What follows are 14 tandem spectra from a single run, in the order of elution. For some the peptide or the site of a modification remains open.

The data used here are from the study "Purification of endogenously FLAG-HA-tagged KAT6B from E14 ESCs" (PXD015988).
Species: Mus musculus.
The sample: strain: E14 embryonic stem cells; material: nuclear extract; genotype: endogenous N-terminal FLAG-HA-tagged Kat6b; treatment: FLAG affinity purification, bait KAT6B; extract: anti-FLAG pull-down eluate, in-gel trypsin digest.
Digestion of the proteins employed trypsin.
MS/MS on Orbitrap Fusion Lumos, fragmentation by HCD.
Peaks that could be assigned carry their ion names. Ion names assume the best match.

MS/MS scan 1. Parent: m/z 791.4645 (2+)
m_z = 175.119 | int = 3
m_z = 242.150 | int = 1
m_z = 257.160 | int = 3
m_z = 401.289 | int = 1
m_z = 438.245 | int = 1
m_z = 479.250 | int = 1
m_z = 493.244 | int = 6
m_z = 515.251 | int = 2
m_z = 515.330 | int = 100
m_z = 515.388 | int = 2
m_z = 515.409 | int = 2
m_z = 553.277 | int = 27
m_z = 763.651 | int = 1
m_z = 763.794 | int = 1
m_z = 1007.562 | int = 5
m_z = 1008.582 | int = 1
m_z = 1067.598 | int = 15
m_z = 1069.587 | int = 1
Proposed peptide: none found

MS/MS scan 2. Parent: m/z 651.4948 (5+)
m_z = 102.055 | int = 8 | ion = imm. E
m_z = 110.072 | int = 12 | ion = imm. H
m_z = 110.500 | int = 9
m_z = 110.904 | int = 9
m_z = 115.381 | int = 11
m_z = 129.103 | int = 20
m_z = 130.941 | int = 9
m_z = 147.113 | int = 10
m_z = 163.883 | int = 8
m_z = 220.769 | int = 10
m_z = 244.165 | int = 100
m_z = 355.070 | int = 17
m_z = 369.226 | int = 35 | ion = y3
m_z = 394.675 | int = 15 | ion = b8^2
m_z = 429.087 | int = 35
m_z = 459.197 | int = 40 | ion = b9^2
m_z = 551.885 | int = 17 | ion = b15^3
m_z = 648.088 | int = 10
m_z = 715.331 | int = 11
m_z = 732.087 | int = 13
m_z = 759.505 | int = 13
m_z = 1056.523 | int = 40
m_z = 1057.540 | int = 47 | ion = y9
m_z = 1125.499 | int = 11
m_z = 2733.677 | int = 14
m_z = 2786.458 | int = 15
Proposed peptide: GDGVHQGHEPDEEEHLGLEEEESSQKPPR selected as M+2
Confidence in the match: toss-up, 60%

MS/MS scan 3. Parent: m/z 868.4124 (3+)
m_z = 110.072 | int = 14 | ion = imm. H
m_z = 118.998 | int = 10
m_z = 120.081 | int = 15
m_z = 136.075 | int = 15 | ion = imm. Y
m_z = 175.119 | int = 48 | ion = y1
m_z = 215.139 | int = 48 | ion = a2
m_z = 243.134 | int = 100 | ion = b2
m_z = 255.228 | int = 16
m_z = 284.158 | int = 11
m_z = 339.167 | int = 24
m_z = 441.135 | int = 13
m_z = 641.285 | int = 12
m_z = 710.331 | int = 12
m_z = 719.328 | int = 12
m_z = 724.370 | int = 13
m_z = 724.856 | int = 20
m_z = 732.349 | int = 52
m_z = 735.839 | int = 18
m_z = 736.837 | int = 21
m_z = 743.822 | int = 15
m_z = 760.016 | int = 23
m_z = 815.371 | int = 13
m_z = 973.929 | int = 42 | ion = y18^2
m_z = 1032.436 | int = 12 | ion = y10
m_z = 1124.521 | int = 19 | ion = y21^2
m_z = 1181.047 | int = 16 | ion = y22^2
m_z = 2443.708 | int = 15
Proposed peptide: IEISTIASN[Deamidated]YHLEVNPSDAGNSDR
Confidence in the match: toss-up, 50%

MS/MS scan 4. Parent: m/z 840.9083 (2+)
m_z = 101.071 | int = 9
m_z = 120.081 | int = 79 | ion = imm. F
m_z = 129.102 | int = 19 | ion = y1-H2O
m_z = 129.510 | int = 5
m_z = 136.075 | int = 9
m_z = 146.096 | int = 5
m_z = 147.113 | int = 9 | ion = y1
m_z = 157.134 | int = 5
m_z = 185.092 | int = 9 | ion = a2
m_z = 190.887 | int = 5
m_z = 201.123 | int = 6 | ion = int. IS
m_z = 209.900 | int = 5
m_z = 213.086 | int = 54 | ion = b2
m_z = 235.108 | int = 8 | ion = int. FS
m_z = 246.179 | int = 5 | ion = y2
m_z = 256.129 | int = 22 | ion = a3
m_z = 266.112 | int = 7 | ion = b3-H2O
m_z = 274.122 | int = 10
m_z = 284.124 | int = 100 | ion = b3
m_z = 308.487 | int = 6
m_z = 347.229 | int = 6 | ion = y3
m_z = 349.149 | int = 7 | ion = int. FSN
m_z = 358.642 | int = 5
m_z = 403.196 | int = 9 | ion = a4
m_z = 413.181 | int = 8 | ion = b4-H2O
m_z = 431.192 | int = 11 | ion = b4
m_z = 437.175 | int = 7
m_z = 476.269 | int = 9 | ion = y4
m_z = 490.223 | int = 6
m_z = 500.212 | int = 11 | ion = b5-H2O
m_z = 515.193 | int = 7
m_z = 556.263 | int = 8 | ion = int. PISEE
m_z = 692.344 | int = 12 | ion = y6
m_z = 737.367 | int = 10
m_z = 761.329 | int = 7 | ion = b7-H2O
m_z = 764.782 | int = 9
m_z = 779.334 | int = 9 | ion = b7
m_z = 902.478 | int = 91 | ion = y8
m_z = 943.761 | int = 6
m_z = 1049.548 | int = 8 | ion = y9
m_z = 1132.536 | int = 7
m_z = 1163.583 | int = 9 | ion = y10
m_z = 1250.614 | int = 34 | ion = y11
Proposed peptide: [Delta:H(2)C(2)]-EGAFSNFPISEETVK
Confidence in the match: likely, 80%

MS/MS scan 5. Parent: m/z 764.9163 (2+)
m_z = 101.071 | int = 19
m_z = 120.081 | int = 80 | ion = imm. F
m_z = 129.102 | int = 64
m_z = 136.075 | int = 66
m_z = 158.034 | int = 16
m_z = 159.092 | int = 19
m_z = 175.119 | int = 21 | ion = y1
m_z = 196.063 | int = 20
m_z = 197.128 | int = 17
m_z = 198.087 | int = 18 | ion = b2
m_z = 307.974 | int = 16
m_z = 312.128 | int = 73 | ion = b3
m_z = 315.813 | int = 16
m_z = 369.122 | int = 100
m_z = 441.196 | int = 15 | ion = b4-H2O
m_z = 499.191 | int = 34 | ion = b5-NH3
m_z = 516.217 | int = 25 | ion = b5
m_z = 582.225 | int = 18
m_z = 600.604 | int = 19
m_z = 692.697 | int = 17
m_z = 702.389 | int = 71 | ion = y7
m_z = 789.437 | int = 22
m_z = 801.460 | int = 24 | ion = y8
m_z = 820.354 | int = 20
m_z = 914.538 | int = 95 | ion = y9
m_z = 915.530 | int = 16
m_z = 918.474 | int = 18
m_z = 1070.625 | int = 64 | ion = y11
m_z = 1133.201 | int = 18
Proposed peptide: [Delta:H(2)C(2)]-NGNFGVLVATNVAAR
Confidence in the match: likely, 80%

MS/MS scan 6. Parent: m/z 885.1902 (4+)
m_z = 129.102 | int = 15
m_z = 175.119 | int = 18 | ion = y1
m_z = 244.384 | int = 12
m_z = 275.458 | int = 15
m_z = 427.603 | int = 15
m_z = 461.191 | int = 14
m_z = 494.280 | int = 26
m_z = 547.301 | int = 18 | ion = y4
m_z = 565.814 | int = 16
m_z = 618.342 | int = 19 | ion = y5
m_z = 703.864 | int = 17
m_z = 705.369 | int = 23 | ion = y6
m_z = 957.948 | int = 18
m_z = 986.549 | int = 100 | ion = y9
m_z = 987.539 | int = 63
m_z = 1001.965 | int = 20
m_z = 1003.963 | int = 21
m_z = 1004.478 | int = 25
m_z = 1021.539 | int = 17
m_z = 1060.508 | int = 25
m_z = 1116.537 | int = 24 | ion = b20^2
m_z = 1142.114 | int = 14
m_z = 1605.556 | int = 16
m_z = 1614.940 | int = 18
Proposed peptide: TKPPPNPGFLSHLPSC[Carbamidomethyl]DC[Carbamidomethyl]LLC[Carbamidomethyl]ASPALSAVC[Carbamidomethyl]LR selected as M+2
Confidence in the match: toss-up, 50%
Lower-ranked matches: TKPPPN[Deamidated]PGFLSHLPSC[Carbamidomethyl]DC[Carbamidomethyl]LLC[Carbamidomethyl]ASPALSAVC[Carbamidomethyl]LR selected as M+1 (long shot, 10%)
A deamidated peptide is hard to tell from a heavier isotope of the unmodified one.

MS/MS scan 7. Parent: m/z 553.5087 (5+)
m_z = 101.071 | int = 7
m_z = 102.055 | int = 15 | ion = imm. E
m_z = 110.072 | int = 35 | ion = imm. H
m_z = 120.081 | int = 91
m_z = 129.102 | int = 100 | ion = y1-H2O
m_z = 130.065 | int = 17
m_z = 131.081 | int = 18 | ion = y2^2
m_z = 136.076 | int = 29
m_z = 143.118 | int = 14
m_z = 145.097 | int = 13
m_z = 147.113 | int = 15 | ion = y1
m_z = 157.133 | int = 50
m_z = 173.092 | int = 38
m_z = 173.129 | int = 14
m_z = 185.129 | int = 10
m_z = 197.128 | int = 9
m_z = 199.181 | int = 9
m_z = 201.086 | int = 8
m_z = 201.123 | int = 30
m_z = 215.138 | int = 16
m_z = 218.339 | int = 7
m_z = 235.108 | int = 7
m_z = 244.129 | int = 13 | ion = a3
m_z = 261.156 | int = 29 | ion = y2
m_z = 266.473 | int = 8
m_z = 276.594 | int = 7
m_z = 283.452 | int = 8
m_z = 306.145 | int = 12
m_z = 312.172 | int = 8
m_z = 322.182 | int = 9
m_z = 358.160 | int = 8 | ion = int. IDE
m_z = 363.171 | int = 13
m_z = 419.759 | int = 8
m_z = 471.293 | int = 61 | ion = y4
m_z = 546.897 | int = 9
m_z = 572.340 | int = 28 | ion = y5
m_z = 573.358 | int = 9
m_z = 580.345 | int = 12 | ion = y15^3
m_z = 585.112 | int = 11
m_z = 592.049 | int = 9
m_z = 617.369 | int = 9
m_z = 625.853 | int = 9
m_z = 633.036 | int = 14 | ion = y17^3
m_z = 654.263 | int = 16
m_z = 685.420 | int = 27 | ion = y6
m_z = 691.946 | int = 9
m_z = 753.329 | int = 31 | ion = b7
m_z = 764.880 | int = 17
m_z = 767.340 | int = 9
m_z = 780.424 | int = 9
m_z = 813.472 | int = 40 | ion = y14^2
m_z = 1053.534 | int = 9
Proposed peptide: VDGHSWALSAIDELKVDKIITPLNK selected as M+1
Confidence in the match: very likely, 90%

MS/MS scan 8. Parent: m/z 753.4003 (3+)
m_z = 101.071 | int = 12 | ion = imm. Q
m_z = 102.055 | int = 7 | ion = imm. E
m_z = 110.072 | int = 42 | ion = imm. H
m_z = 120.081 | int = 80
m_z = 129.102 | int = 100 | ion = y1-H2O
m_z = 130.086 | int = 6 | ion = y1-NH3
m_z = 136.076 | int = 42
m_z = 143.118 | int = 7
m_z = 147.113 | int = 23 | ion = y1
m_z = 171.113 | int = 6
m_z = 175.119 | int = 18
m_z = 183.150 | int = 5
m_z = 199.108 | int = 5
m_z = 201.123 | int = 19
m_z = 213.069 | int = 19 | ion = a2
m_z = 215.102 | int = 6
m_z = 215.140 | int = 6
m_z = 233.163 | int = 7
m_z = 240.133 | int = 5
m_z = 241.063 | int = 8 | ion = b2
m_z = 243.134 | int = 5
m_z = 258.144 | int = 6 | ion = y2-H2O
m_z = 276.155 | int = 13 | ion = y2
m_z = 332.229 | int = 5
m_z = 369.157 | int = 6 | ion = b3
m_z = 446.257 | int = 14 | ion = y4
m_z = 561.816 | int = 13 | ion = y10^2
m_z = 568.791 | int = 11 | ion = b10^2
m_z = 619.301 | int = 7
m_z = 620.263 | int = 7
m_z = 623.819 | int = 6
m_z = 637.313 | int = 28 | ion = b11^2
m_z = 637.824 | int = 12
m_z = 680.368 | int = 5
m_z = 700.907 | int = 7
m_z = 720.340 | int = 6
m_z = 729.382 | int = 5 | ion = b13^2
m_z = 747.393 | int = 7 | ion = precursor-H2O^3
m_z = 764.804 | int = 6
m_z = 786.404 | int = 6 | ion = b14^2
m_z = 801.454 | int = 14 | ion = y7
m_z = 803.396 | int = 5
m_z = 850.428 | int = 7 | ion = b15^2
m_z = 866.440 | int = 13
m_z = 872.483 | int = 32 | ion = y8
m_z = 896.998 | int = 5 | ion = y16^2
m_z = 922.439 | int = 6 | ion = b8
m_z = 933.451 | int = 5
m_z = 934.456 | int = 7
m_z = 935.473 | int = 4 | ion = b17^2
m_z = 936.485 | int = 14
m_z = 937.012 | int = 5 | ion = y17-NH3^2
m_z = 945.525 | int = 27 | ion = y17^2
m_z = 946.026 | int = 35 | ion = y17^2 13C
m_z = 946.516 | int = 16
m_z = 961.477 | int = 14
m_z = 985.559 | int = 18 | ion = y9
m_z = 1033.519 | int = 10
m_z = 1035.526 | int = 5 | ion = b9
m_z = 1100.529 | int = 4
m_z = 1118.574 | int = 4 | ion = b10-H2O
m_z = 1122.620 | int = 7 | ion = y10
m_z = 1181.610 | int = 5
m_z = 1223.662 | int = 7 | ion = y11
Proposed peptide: C[Pyro-carbamidomethyl]PKPSLQQITHIANQLGLEK
Confidence in the match: likely, 75%

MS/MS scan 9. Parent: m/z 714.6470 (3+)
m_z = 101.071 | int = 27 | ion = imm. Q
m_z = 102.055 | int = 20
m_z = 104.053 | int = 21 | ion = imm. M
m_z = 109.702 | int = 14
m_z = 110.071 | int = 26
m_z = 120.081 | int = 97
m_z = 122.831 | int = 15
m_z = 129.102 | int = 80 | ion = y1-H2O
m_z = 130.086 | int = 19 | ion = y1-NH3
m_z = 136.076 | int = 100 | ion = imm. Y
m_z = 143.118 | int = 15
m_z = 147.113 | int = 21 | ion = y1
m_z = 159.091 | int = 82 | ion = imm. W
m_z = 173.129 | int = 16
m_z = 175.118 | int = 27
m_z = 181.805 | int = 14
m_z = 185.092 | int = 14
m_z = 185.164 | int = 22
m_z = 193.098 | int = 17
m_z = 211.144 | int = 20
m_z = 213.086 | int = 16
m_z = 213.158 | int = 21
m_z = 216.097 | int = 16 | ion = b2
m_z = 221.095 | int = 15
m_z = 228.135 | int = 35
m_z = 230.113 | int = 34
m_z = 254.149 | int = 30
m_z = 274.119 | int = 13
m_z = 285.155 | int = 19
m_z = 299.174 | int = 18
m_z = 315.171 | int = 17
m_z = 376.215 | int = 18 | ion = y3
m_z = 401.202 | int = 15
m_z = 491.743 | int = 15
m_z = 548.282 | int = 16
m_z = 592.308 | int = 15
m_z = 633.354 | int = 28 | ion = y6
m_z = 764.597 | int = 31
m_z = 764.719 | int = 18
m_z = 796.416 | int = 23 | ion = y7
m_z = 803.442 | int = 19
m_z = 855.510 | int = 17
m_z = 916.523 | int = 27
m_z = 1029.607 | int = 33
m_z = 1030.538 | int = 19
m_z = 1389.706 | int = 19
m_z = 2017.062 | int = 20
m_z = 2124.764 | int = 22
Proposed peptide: TNYSMDSLC[Carbamidomethyl]SWYSAVTQK selected as M+1
Confidence in the match: very likely, 90%

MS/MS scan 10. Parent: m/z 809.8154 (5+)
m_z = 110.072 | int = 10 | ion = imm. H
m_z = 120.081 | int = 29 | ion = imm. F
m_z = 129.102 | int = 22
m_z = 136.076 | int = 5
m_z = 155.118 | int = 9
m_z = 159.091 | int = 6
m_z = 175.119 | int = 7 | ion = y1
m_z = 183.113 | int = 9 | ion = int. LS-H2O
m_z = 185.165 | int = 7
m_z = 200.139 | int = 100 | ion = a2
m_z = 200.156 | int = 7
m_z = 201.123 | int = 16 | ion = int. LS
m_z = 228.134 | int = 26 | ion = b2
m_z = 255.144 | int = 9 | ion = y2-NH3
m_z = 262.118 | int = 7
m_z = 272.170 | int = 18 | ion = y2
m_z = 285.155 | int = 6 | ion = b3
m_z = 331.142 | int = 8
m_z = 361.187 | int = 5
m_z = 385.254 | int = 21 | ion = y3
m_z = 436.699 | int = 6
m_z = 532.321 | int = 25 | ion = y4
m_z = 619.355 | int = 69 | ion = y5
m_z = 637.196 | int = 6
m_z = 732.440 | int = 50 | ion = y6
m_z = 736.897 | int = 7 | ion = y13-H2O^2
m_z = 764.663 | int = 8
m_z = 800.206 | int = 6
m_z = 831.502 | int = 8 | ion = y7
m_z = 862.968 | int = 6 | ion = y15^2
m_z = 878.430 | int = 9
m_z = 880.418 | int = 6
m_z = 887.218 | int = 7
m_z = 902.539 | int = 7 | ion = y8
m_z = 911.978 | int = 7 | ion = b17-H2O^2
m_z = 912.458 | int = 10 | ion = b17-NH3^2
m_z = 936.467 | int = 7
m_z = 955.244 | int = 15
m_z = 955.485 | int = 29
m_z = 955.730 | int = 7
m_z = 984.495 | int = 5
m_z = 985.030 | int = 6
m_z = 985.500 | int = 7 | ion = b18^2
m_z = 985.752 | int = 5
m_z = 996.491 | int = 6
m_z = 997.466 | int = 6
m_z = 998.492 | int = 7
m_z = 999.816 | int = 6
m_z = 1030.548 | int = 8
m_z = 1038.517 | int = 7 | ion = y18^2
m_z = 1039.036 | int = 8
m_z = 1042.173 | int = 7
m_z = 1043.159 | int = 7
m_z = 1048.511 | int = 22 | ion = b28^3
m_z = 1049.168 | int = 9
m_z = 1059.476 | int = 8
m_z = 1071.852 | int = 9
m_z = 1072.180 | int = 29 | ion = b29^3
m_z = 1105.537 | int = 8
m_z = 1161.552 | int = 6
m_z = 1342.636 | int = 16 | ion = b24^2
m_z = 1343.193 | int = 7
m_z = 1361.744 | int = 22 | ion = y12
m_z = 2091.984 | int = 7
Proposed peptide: NLGDVGEKETETEVLLLEHDVPHQ[Deamidated]PFSQAVLSFLPR
Confidence in the match: likely, 75%

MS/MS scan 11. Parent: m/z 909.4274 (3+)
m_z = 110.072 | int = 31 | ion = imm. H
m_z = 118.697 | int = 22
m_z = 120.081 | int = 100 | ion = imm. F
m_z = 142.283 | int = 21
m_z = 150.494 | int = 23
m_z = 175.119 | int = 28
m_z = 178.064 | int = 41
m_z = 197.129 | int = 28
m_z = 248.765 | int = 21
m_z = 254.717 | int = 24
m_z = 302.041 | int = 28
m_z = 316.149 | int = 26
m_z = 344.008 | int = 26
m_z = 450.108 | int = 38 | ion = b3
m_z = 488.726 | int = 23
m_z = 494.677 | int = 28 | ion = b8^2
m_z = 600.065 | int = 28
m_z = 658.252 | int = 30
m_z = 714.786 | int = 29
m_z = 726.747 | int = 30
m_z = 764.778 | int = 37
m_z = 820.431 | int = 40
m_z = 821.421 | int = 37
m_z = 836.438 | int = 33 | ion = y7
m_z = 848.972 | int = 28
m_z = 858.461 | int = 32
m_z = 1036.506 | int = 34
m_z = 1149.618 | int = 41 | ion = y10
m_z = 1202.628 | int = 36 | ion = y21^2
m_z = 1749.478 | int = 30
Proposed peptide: C[Carbamidomethyl]C[Carbamidomethyl]EAVC[Carbamidomethyl]AHLVDLFLAEEIFQTAK selected as M+2
Confidence in the match: toss-up, 55%

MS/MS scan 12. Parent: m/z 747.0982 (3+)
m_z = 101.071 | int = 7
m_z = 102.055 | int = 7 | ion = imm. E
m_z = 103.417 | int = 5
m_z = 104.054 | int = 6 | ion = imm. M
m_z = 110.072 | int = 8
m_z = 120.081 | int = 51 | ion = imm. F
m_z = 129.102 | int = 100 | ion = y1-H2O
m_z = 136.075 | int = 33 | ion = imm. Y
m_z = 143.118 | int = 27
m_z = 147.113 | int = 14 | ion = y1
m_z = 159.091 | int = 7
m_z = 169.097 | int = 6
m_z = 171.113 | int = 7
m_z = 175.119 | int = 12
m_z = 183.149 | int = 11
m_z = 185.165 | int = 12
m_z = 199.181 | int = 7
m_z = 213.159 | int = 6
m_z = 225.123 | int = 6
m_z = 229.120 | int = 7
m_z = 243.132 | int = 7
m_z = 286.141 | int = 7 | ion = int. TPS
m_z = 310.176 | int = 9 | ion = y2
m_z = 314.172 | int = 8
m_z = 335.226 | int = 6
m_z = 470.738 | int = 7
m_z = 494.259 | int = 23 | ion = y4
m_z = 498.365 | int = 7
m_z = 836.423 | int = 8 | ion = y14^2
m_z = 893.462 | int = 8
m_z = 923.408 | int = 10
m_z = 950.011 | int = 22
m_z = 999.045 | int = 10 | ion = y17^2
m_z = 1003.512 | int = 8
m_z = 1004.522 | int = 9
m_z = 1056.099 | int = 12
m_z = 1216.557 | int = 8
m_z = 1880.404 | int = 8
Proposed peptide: KLVIISLMELFKDITPSYK selected as M+1
Confidence in the match: very likely, 90%

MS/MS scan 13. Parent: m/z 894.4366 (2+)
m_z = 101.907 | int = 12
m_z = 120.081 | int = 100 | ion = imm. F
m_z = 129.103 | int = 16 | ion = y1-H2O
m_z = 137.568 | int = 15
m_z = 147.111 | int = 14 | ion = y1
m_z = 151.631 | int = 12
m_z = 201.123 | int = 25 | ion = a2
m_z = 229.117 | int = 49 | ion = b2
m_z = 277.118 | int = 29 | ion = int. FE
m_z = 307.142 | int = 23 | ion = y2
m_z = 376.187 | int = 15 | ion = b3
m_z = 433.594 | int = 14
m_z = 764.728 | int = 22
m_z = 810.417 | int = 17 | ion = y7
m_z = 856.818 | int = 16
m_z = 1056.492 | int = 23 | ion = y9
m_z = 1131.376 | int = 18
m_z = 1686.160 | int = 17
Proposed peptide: EVFELLDMGVFSLC[Carbamidomethyl]K selected as M+1
Confidence in the match: very likely, 90%

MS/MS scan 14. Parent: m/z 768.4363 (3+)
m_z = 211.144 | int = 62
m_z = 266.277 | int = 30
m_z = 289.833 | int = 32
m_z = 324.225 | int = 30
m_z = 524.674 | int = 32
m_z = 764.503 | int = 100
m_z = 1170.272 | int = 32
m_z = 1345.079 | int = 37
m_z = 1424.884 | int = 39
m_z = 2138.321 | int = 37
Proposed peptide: unknown